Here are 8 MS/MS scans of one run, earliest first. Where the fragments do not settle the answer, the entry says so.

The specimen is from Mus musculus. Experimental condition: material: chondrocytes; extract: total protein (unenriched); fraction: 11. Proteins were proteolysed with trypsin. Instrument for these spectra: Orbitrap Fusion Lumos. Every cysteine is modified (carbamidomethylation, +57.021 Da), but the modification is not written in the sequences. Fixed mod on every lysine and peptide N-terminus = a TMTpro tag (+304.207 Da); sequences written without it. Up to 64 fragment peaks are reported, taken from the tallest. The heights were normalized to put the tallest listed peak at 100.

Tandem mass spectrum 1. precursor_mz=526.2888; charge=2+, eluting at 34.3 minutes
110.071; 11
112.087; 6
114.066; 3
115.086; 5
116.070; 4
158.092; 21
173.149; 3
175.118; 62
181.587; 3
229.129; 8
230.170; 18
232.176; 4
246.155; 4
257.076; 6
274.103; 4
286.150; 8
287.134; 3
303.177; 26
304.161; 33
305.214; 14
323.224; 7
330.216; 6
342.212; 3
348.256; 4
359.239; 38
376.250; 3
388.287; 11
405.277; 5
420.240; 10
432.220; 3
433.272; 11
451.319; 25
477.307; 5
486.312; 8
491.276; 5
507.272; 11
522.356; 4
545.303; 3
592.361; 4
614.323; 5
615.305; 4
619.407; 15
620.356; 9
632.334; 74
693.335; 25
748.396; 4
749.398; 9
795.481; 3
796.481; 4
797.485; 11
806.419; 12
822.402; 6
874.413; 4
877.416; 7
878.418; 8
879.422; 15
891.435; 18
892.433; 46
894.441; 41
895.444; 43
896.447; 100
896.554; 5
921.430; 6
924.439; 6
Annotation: y1 +R (175.118), y2 +A (246.155), y3 +G (303.177), y4 +E (432.220), y5 +L (545.303), y6 +S (632.334), b1 +D (420.240), b2 +S (507.272), b3 +L (620.356), b4 +E (749.398), b5 +G (806.419), y1-NH3 (158.092), y2-NH3 (229.129), y3-NH3 (286.150), y6-H2O (614.323), y6-NH3 (615.305), a3 (592.361), imm(R-NH3) (112.087), intact tag (305.214)
Call: DSLEGAR - very likely, 90% / DSADLAR - long shot, 10%
Cleavages seen: 6 of 6
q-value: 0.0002
Order not shown by the fragments: none

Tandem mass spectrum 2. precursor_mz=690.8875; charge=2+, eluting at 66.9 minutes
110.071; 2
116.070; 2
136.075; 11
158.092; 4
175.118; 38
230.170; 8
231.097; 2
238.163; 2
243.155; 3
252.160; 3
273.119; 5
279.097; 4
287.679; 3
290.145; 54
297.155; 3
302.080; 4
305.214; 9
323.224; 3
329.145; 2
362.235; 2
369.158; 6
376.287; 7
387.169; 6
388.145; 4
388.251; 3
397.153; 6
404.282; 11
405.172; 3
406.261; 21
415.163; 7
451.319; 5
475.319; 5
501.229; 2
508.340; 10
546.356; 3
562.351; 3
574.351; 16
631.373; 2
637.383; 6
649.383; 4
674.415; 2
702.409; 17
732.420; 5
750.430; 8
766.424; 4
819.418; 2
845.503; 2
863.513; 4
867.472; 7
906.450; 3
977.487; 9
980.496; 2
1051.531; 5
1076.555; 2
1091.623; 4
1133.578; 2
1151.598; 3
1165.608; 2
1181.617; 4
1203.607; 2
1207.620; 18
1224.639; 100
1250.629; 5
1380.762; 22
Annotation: y1 +R (175.118), y2 +D (290.145), y3 +D (405.172), y7 (819.418), y8 +S (906.450), y9 +A (977.487), b1 +V (404.282), b2 +A (475.319), b3 +S (562.351), b4 +S (649.383), b5 +T (750.430), b6 +L (863.513), b8 +LD (1091.623), y1-NH3 (158.092), y2-NH3 (273.119), y3-NH3 (388.145), y4-NH3 (501.229), b4-H2O (631.373), b5-H2O (732.420), b6-H2O (845.503), a1 (376.287), prec (1380.762), intact tag (305.214)
Call: VASSTLLDDR - near certain, 99%
Cleavages seen: 9 of 9
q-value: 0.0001
Order not shown by the fragments: none

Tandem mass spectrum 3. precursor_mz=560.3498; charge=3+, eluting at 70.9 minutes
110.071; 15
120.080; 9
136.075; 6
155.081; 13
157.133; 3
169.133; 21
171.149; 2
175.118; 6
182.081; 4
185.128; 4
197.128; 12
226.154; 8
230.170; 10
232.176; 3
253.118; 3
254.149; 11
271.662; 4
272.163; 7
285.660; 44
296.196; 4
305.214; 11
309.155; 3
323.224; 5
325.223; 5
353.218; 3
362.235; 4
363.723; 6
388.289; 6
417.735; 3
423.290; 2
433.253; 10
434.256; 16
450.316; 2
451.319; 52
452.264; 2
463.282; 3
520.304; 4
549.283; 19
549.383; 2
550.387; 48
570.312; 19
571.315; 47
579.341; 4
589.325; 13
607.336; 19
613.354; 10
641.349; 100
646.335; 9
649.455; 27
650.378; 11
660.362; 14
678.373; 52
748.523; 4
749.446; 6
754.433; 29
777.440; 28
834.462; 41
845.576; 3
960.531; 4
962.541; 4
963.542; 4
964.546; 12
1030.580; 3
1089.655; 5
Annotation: y1 +K (451.319), y2 +V (550.387), y3 +V (649.455), y4 +V (748.523), y5 +P (845.576), y5(2+) (423.290), b1 +G (362.235), b2 +T (463.282), b3 +G (520.304), b4 +S (607.336), b5 +A (678.373), b6 +V (777.440), b7 +G (834.462), b9 +PV (1030.580), b4-H2O (589.325), b5-H2O (660.362), a4 (579.341), a5 (650.378), a6 (749.446), int. VGP (254.149), int. PVV (296.196), int. VGPV (353.218), intact tag (305.214)
Call: GTGSAVGPVVVK - near certain, 99%
Cleavages seen: 11 of 11
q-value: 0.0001
Order not shown by the fragments: none

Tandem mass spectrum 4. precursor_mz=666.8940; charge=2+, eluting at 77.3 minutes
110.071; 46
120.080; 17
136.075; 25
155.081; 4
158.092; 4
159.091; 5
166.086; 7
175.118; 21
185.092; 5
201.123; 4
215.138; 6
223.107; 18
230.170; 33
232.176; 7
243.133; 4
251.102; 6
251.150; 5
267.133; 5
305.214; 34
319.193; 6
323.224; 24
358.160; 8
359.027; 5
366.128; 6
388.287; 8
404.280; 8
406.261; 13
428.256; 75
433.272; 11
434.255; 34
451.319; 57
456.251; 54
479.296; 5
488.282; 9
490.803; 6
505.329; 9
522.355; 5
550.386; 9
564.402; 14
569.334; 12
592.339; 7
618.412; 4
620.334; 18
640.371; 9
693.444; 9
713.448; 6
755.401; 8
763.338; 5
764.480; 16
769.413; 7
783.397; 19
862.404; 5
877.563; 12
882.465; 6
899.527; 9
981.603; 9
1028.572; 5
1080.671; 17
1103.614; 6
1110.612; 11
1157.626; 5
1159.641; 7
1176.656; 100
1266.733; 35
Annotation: y1 +R (175.118), y4 +ELA (488.282), b1 +V (404.280), y1-NH3 (158.092), y8-H2O(2+) (456.251), a2 (505.329), intact tag (305.214)
Call: VEALQELAR - toss-up, 55% / anything else - toss-up, 45%

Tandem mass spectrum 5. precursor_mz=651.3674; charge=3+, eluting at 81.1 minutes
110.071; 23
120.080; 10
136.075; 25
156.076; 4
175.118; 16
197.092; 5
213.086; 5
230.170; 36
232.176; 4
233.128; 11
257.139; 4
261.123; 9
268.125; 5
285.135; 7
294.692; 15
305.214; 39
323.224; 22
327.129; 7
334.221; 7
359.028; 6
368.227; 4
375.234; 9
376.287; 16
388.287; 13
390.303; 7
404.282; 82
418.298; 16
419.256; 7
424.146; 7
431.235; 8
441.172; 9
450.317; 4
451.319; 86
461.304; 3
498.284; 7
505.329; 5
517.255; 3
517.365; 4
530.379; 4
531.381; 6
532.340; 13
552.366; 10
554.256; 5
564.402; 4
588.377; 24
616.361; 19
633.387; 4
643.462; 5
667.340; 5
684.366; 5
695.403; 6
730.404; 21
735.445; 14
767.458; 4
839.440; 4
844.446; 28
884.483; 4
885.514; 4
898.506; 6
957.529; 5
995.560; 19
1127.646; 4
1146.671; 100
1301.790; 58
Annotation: y1 +K (451.319), y2 +H (588.377), y2(2+) (294.692), y3 +F (735.445), y3(2+) (368.227), y4 +Y (898.506), y5 +P (995.560), y5(2+) (498.284), b1 +V (404.282), b3 +PD (616.361), b4 +N (730.404), b5 +N (844.446), b6 +L (957.529), a1 (376.287), int. PD (213.086), int. PY-CO (233.128), int. FH-CO (257.139), int. PY (261.123), int. FH (285.135), int. PDN (327.129), int. PDNN (441.172), int. PDNNL (554.256), imm(H) (110.071), imm(F) (120.080), imm(Y) (136.075), intact tag (305.214)
Call: VPDNNLPYFHK - near certain, 99%
Cleavages seen: 9 of 10
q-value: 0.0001
Order not shown by the fragments: P2-D3

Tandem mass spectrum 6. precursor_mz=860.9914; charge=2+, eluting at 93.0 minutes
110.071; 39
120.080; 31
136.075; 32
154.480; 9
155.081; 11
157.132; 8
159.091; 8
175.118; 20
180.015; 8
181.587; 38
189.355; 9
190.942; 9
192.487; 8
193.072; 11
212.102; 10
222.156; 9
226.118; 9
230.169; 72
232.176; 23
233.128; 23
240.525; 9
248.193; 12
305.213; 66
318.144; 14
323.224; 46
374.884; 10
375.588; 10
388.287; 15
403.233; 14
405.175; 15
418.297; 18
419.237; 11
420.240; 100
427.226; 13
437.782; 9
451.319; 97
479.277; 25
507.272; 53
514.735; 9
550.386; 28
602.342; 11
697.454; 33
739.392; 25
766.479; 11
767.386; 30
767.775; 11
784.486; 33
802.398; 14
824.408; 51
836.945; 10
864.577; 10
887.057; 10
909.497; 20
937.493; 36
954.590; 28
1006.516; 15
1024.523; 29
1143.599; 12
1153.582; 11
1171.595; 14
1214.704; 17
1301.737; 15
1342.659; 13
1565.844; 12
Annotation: y1 +K (451.319), y2 +V (550.386), y3 +F (697.454), y4 +S (784.486), y6 +GL (954.590), y8 +PY (1214.704), y9 +S (1301.737), b1 +D (420.240), b2 +S (507.272), b4 +PY (767.386), b5 +G (824.408), b6 +L (937.493), b7 +S (1024.523), b8 +F (1171.595), y4-H2O (766.479), b7-H2O (1006.516), b8-H2O (1153.582), a2 (479.277), a4 (739.392), a6 (909.497), a8 (1143.599), int. PYG (318.144), int. SPYG (405.175), imm(F) (120.080), imm(Y) (136.075), intact tag (305.213)
Call: DSPYGLSFVK - near certain, 99%
Cleavages seen: 8 of 9
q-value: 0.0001
Order not shown by the fragments: P3-Y4

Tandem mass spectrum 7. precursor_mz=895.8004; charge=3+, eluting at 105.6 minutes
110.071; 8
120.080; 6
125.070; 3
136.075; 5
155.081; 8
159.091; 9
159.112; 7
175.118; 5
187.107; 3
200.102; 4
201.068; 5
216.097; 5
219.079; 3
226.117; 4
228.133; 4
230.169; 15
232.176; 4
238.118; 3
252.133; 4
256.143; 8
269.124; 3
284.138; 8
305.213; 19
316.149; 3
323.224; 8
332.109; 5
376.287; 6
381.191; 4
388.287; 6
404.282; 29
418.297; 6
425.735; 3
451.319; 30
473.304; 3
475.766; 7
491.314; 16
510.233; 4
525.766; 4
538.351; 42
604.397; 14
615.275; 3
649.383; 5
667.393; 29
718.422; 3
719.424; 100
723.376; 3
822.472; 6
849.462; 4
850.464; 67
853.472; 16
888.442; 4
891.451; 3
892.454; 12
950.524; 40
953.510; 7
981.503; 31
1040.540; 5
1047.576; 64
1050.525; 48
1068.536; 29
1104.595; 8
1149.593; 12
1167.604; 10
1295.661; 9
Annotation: y1 +K (451.319), y2 +S (538.351), y3 +E (667.393), y4 +W (853.472), y5 +P (950.524), y5(2+) (475.766), y6 +P (1047.576), y7 +G (1104.595), b1 +V (404.282), b2 +S (491.314), b3 +L (604.397), b4 +D (719.424), b5 +M (850.464), b6 +M (981.503), b7 +S (1068.536), b8 +V (1167.604), b9 +Q (1295.661), y3-H2O (649.383), b2-H2O (473.304), b7-H2O (1050.525), b8-H2O (1149.593), a1 (376.287), a5 (822.472), a6 (953.510), a7 (1040.540), int. GP (155.081), int. SV-CO (159.112), int. SV (187.107), int. QA (200.102), int. MS-H2O (201.068), int. NT (216.097), int. MS (219.079), int. VQ (228.133), int. GPP (252.133), int. PW-CO (256.143), int. PW (284.138), int. SLD (316.149), int. PPW (381.191), int. PPWE (510.233), imm(W) (159.091), intact tag (305.213)
Call: VSLDMMSVQANTGPPWESK - near certain, 99%
Cleavages seen: 16 of 18
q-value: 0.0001
Order not shown by the fragments: A10-T12

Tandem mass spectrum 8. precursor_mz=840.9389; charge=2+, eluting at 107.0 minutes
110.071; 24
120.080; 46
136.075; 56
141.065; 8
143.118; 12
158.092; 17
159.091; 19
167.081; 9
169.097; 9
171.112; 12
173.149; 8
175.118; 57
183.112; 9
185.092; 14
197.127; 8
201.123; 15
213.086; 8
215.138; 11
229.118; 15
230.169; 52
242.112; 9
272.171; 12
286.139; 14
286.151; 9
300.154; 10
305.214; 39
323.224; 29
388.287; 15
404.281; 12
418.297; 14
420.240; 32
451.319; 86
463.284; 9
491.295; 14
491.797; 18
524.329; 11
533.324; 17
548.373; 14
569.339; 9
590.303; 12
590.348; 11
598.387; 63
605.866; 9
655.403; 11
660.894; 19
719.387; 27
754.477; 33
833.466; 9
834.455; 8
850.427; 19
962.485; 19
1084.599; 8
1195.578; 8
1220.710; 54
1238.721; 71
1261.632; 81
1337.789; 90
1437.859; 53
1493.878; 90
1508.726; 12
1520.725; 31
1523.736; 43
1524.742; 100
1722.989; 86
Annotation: y1 +R (175.118), y5 (590.303), y8 +MLQ (962.485), y11 +LGE (1261.632), b1 +D (420.240), b2 +L (533.324), b3 +G (590.348), b4 +E (719.387), b5 +M (850.427), y1-NH3 (158.092), y3-NH3 (286.151), imm(W) (159.091), intact tag (305.214)
Call: DLGEMLQTWGAR - near certain, 99%
Cleavages seen: 7 of 11
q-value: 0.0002
Order not shown by the fragments: L6-Q7, T8-A11